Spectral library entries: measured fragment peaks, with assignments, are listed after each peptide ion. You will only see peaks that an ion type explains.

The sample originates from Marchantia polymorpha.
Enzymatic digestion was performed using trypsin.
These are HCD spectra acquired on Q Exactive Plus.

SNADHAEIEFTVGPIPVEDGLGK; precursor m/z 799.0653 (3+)
> 814.428;100 (y(8))
> 1081.586;45 (y(11))
> 1024.567;37 (y(10))
> 967.408;35 (b(9))
> 120.081;35 (immonium F)
> 183.149;28 (internal PI-CO)
> 1197.512;25 (b(11)-H2O)
> 407.718;24 (y(8)++)
> 155.081;21 (internal GP)
> 838.366;21 (b(8))
> 725.282;17 (b(7))
> 599.261;15 (b(11)-H2O++)
> 1114.474;14 (b(10))
> 211.143;11 (internal PI)
> 374.238;11 (y(4))
> 1371.612;11 (b(13))
> 1215.524;10 (b(11))
> 608.266;9 (b(11)++)
> 1296.585;9 (b(12)-H2O)
> 618.308;9 (y(6))
> 596.239;8 (b(6))
> 441.197;8 (internal PVED)
> 268.165;6 (internal GPI)
> 489.265;6 (y(5))
> 611.301;6 (internal PVEDGL)
> 127.086;6 (internal GP-CO)
> 484.207;6 (b(9)++)
> 525.203;5 (b(5))
> 204.134;5 (y(2))
> 102.055;5 (immonium E)
> 557.742;4 (b(10)++)
> 927.515;4 (y(9))
Match confidence: high

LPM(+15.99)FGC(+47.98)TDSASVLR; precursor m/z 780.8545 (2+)
> 747.398;100 (y(7))
> 474.303;99 (y(4))
> 848.445;97 (y(8))
> 288.203;83 (y(2))
> 632.372;64 (y(6))
> 175.119;62 (y(1))
> 545.340;53 (y(5))
> 387.271;37 (y(3))
> 245.095;27 (internal PM(+15.99))
> 562.269;25 (b(5))
> 449.184;23 (internal PM(+15.99)FG)
> 183.149;17 (a(2))
> 392.163;14 (internal PM(+15.99)F)
> 505.249;12 (b(4))
> 211.143;11 (b(2))
> 729.387;10 (y(7)-H2O)
> 701.225;8 (internal PM(+15.99)FGC(+47.98)T)
> 295.111;7 (internal M(+15.99)F)
Match confidence: fairly high